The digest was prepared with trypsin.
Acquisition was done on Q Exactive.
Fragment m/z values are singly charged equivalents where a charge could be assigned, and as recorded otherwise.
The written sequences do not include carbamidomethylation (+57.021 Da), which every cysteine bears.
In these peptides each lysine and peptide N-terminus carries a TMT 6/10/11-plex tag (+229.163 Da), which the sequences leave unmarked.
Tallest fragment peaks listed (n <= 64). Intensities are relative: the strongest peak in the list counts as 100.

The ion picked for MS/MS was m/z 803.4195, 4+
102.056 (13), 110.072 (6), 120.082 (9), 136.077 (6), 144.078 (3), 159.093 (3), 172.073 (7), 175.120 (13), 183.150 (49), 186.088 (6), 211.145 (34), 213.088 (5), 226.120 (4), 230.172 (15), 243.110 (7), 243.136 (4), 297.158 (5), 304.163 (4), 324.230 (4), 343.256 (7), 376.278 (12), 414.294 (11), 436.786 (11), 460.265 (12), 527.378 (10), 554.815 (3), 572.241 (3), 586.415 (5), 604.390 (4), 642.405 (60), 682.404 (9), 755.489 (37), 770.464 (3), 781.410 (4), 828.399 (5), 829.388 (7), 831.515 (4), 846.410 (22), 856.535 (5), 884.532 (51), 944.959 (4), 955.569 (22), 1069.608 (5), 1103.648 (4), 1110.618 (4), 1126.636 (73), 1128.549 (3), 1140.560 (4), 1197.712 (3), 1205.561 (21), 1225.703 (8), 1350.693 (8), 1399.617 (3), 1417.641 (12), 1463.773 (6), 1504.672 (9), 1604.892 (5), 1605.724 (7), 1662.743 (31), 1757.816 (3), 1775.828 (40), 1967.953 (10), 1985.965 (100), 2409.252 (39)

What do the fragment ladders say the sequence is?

For the precursor at m/z 803.4195 in charge state 4+, the neutral mass is 3209.649 Da.

y series read C-terminus first; origin at water plus a proton (19.018):
y1 175.120: +156.102 = R
y2 304.163: +129.043 = E
y3 460.265: +156.102 = R
y ion 846.410: +386.145 = an unassigned stretch
y ion 1205.561: +359.151 = an unassigned stretch
y ion 1417.641: +212.080 = a gap consistent with D + P
y ion 1504.672: +87.031 = S
y ion 1605.724: +101.052 = T
y ion 1662.743: +57.019 = G
y ion 1775.828: +113.085 = L/I
y ion 1985.965: +210.137 = a gap consistent with L/I + P
From the last y ion to the whole peptide (MH+): 1224.69 = an unassigned stretch

b series (read from the N-terminus; start 1.007, a proton):
b1 343.256: +342.249 = L/I with the terminal +229.16
b2 414.294: +71.038 = A
b3 527.378: +113.084 = L/I
b4 642.405: +115.027 = D
b5 755.489: +113.084 = L/I
b6 884.532: +129.043 = E
b7 955.569: +71.037 = A
b8 1069.608: +114.039 = N
b9 1126.636: +57.028 = G
b10 1225.703: +99.067 = V

From these steps alone: LALDLEANGV<210.137>LGTS<212.080><359.151><386.145>RER. L stands for leucine or isoleucine, which have the same mass.

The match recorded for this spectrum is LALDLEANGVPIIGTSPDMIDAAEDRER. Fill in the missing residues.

210.137 = PI (calculated 210.137)
212.080 = PD (calculated 212.080)
359.151 = MID (calculated 359.151)
386.145 = AAED (calculated 386.144)
Its calculated mass is 3209.644 Da, and the precursor gives 3209.649.

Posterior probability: 0.99
Explained peaks:
102.056 → imm E
144.078 → int. NG-CO
172.073 → int. NG
175.120 → y1
183.150 → int. PI-CO
186.088 → int. AN
211.145 → int. PI
213.088 → int. PD
230.172 → cleaved tag
243.110 → int. ANG
243.136 → int. LE
304.163 → y2
324.230 → int. PII
343.256 → b1
414.294 → b2
460.265 → y3
527.378 → b3
572.241 → int. PDMID
642.405 → b4
755.489 → b5
828.399 → y7-H2O
829.388 → y7-NH3
846.410 → y7
856.535 → a6
884.532 → b6
944.959 → y17++
955.569 → b7
1069.608 → b8
1126.636 → b9
1128.549 → y21++
1197.712 → a10
1205.561 → y10
1225.703 → b10
1417.641 → y12
1504.672 → y13
1605.724 → y14
1662.743 → y15
1757.816 → y16-H2O
1775.828 → y16
1967.953 → y18-H2O
1985.965 → y18